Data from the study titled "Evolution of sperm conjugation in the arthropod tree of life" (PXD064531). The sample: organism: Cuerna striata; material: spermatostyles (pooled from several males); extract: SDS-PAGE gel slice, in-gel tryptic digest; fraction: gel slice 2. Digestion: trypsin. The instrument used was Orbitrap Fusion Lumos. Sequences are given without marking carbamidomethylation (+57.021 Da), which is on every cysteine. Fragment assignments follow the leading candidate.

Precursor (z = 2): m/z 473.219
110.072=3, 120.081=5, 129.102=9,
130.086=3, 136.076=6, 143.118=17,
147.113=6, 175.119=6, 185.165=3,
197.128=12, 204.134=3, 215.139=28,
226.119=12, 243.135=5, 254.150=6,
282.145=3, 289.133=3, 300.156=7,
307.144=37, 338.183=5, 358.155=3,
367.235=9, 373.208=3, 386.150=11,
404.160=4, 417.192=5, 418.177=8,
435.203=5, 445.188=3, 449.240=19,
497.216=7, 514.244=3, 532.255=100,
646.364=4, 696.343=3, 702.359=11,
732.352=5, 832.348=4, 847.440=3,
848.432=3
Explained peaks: 175.119 y1 +R; 338.183 y2 +Y; 832.348 y6; 435.203 y3-H2O; 136.076 Y immonium
Candidate: LSYEDYR (0.90)
Modified residues: none
Calculated monoisotopic mass: 944.4240 Da
Bonds covered: 3 of 6
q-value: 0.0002
From protein: EF-hand domain-containing protein (g.13585, A0A1B6F2P2)
Protein positions: 64-70
Residues the ladder does not order: S2-D5